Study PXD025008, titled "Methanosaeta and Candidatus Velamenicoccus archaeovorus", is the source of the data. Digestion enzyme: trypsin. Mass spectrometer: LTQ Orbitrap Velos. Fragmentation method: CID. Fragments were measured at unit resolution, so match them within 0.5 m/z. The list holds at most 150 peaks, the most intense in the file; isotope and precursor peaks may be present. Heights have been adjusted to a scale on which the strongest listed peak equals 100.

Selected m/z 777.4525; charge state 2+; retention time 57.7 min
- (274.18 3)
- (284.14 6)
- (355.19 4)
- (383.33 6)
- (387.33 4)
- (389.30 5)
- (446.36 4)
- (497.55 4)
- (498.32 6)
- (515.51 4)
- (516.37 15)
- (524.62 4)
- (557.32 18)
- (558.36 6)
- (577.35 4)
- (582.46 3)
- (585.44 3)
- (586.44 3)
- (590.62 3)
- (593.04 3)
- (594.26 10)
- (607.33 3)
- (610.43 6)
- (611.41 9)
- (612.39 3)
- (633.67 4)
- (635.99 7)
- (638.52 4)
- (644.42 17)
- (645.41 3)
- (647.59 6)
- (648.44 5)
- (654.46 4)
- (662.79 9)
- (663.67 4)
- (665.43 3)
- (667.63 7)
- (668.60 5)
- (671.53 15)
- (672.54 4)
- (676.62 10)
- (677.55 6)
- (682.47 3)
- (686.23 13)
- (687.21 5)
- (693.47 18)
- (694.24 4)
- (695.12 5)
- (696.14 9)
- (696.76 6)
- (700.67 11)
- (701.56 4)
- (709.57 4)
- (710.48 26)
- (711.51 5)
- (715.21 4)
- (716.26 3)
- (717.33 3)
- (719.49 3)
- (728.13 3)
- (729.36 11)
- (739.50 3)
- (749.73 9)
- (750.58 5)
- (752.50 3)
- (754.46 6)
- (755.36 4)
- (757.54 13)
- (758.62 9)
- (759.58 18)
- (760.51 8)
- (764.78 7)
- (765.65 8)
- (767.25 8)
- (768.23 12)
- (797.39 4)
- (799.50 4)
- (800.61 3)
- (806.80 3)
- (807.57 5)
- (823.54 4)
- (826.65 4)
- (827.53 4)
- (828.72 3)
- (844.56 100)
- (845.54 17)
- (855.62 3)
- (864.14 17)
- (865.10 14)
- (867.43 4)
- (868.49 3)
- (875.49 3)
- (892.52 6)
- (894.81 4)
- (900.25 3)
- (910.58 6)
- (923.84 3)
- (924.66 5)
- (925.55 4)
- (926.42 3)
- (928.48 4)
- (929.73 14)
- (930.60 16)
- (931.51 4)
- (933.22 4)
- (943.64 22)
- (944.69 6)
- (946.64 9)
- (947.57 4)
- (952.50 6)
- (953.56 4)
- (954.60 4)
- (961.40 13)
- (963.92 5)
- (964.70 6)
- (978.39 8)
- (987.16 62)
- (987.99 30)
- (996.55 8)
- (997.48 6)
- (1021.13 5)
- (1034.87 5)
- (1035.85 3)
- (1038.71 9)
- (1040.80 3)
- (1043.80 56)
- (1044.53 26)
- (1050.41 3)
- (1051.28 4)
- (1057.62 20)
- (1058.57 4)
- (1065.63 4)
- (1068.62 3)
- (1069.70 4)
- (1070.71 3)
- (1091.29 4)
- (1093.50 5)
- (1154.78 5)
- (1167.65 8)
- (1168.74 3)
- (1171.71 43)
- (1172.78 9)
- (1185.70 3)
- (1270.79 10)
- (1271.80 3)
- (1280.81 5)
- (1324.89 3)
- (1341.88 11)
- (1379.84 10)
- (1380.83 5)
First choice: VIAVNNVSLQELVR
Probability: 0.99
Theoretical neutral mass: 1552.8937 Da
Precursor mass error: -2.1 ppm
Cleavages seen: 12 of 13
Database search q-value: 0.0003
Order not shown by the fragments: V1-I2
Peak annotations:
mz,ion
274.18,y2
387.33,y3
516.37,y4
644.42,y5
757.54,y6
844.56,y7
943.64,y8
1057.62,y9
1171.71,y10
1270.79,y11
1341.88,y12
671.53,y12^2+
383.33,b4
611.41,b6
710.48,b7
910.58,b9
1038.71,b10
1167.65,b11
1280.81,b12
1379.84,b13
498.32,y4-18
739.50,y6-18
693.47,b7-17
612.39,b6 13C
645.41,y5 13C
711.51,b7 13C
845.54,y7 13C
944.69,y8 13C
1058.57,y9 13C
1168.74,b11 13C
1172.78,y10 13C
1271.80,y11 13C
1380.83,b13 13C